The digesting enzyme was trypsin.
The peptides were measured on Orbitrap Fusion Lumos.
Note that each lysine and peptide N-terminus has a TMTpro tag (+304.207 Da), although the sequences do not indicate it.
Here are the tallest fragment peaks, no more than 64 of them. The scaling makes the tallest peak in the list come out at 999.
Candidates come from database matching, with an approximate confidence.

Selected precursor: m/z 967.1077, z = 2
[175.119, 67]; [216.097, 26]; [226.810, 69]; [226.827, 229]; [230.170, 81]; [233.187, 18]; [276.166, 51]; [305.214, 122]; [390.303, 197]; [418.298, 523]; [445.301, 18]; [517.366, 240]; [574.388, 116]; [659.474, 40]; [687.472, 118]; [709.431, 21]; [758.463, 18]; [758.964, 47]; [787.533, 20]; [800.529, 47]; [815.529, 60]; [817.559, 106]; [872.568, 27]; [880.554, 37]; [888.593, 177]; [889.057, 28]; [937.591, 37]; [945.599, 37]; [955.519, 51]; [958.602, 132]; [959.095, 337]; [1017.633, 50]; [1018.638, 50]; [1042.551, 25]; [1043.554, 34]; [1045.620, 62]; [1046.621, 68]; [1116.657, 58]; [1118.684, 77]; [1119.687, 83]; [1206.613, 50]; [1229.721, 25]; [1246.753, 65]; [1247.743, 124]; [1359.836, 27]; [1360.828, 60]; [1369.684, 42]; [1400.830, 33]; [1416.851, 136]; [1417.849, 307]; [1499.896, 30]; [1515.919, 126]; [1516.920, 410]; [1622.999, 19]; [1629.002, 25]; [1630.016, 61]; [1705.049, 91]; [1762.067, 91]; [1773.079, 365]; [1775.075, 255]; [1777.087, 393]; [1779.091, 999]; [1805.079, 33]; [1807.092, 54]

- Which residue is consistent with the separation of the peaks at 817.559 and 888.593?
  A gap of 71.034 fits alanine (A), residue mass 71.037.

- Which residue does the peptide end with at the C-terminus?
  R, that is, arginine.

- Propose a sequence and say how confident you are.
  IVGLQTEAPLKR, high, 99%

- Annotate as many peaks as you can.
  - 175.119: y1
- 305.214: cleaved tag
- 390.303: a1
- 418.298: b1
- 517.366: b2
- 574.388: b3
- 659.474: a4
- 687.472: b4
- 758.463: y11(2+)
- 787.533: a5
- 800.529: y4-NH3
- 815.529: b5
- 817.559: y4
- 888.593: y5
- 958.602: prec-NH3(2+)
- 1017.633: y6
- 1018.638: y6 isotope
- 1045.620: b7
- 1046.621: b7 isotope
- 1116.657: b8
- 1118.684: y7
- 1119.687: y7 isotope
- 1229.721: y8-NH3
- 1246.753: y8
- 1359.836: y9
- 1416.851: y10
- 1515.919: y11

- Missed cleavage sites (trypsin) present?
  1; cleavage was missed after K11.

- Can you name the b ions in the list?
  b1, b2, b3, b4, b5, b7 and b8.